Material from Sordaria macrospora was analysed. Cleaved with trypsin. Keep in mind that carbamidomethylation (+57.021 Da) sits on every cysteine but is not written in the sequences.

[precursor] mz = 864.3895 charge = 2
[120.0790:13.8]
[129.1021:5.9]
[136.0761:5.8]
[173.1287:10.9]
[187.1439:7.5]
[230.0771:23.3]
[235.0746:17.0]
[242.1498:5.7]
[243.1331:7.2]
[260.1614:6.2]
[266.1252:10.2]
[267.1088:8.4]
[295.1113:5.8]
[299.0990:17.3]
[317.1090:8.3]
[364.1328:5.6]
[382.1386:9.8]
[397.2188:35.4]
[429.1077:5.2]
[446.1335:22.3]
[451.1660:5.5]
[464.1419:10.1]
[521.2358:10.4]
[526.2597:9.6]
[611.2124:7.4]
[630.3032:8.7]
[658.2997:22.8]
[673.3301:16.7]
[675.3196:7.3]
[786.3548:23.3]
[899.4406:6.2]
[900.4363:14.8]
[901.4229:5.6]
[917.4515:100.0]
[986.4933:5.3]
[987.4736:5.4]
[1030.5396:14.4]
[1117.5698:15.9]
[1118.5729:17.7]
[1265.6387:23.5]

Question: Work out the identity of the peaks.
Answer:
y7: 917.4515
y3: 397.2188
internal PFFEHQ: 786.3548
b2: 230.0771
internal PFFEH: 658.2997
b4-H2O: 446.1335
y9 isotope: 1118.5729
b3-H2O: 299.0990
internal SM(ox): 235.0746
y5: 673.3301
y9: 1117.5698
y8: 1030.5396
imm(F): 120.0790
internal PFFE: 521.2358
internal HQ: 266.1252
b4: 464.1419
y4: 526.2597
internal EH: 267.1088
b3: 317.1090
b5: 611.2124
y2-NH3: 243.1331
y7-H2O: 899.4406
y2: 260.1614
internal M(ox)F: 295.1113
y2-H2O: 242.1498

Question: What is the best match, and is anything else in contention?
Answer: NDSM(ox)FSLPFFEHQL (confidence 0.99)

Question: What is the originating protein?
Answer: Coatomer subunit gamma (SMACR_05435, A0A8S8ZPL8), residues 567 to 580.

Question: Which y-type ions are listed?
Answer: y2, y3, y4, y5, y7, y8 and y9.

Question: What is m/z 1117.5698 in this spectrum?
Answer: m/z 1117.5698, ion y9, the last 9 residues (SLPFFEHQL), charge 1+.

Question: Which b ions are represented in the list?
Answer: b2, b3, b4 and b5.